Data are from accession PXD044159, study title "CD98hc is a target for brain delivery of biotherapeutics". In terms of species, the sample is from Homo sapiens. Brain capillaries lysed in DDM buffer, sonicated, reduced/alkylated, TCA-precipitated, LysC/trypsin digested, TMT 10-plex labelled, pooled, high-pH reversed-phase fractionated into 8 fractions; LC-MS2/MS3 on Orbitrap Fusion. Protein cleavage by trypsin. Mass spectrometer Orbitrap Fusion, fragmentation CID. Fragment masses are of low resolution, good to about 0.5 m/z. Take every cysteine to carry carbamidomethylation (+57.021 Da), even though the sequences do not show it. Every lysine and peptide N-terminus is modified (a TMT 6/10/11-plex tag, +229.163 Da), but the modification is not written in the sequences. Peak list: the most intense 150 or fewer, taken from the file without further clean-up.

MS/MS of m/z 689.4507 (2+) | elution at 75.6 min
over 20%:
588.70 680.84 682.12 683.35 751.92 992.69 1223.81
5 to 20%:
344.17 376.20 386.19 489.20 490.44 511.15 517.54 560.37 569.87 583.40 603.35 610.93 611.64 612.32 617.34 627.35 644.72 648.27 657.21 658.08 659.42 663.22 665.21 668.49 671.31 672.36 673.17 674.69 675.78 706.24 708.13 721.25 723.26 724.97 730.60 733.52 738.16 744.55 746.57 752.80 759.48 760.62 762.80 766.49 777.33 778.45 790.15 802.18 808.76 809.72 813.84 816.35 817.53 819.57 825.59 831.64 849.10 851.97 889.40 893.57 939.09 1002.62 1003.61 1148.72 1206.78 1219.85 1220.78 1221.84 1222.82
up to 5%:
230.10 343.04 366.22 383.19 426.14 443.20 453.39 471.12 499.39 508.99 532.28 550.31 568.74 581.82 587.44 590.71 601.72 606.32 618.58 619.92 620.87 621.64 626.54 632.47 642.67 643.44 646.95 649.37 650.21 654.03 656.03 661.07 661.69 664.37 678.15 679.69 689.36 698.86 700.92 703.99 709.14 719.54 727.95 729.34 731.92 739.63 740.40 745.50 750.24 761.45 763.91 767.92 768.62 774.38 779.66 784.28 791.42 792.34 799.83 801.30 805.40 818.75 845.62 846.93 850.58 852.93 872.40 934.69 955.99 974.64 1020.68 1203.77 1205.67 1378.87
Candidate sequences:
#1 RVYLGALK, 99%
Modified residues: only the fixed ones
Intensity explained: 22%
Bonds covered: 7 of 7
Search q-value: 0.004
Protein's organism: Homo sapiens
Measured neutral mass: 1376.887 Da
Order taken from the database: none
Peak labels: 376.20 is y1, 386.19 is b1, 489.20 is y2, 560.37 is y3, 617.34 is y4, 648.27 is b3, 680.84 is prec-H2O(2+), 730.60 is y5, 744.55 is b4-NH3, 745.50 is b4-NH3 isotope, 889.40 is b6, 893.57 is y6, 992.69 is y7, 1002.62 is b7, 1003.61 is b7 isotope